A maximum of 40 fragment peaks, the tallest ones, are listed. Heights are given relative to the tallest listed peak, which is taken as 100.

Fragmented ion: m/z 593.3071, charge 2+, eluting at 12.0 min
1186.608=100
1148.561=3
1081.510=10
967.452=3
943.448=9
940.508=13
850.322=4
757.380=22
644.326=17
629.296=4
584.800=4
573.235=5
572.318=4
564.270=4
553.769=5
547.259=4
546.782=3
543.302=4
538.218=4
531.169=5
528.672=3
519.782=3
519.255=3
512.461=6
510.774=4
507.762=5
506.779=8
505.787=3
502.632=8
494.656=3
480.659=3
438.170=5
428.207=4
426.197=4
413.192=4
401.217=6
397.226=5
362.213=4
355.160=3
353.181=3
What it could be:
1. SSAPAKPAEKAE, probability 60%
Observed mass: 1184.600 Da
Fragment matches:
* 644.33 = y(6)
* 940.51 = y(9)
* 584.80 = precursor-NH3²⁺
* 510.77 = b(11)-H2O²⁺
* 519.78 = b(11)²⁺

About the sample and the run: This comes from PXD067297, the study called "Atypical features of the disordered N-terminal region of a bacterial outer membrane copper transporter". The specimen is from Caulobacter vibrioides NA1000. Sample details: strain: NA1000; medium: PYE. Protease used: trypsin. The measurements were made on timsTOF Pro.